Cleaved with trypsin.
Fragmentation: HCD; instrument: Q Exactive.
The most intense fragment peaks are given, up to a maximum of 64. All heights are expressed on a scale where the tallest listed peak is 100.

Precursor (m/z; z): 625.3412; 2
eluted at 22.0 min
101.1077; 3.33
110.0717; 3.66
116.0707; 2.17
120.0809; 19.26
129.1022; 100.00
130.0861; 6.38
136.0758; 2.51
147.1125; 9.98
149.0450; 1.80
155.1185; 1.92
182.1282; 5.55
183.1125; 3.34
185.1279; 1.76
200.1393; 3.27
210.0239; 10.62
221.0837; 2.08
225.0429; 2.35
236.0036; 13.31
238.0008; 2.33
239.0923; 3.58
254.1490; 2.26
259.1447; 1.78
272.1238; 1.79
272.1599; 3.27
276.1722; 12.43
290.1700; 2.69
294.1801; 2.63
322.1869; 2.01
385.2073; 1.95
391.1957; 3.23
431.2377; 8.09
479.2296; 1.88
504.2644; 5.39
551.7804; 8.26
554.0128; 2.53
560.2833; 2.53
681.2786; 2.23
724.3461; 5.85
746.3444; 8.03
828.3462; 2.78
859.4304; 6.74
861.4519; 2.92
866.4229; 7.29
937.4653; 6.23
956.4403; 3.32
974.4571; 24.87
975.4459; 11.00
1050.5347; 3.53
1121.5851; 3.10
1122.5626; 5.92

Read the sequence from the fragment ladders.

Precursor (2+) at m/z 625.3412: neutral mass 1248.668 Da.

y ions in order from the C-terminus, measured from water plus a proton (19.018):
y1 147.1125: +128.0947 = K
y2 290.1700: +143.0575 = E(+14.02)
y4 504.2644: +214.0944 = a gap that fits D + V (order open)
y6 724.3461: +220.0817 = a gap that fits G + Y (order open)
y8 866.4229: +142.0768 = a mass that would fit A + A
y9 937.4653: +71.0424 = A
y10 1050.5347: +113.0694 = L/I
y11 1121.5851: +71.0504 = A
Intact peptide (MH+) less the final y ion: 128.09 = K

Start at 1.007 (a proton) and follow the b series from the N-terminus:
b2 200.1393: +199.1320 = a gap that fits A + K (order open)
b? 861.4519: +661.3126 = a gap that this step does not resolve
MH+ less water exceeds the last b ion by 370.21, corresponding to a gap that this step does not resolve

Given the precursor mass, the b ion at 861.4519 and the y ion at 504.2644 break bonds that are 115.03 apart: D
Given the precursor mass, the b ion at 861.4519 and the y ion at 290.1700 break bonds that are 99.06 apart: V

That gives KALA{142.0768}{220.0817}DVE[Methyl]K; these steps do not settle the rest. Each L may be isoleucine.

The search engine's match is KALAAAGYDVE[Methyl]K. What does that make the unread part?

AA weighs 142.074, for the gap of 142.0768.
GY weighs 220.085, for the gap of 220.0817.
The peptide's calculated mass is 1248.671 Da.

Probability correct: 90%
Annotation: 147.1125 = y1; 290.1700 = y2; 504.2644 = y4; 724.3461 = y6; 866.4229 = y8; 937.4653 = y9; 1050.5347 = y10; 1121.5851 = y11; 200.1393 = b2; 861.4519 = b9; 129.1022 = y1-H2O; 130.0861 = y1-NH3; 272.1599 = y2-H2O; 182.1282 = b2-H2O; 183.1125 = b2-NH3; 101.1077 = a1; 136.0758 = Imm-Y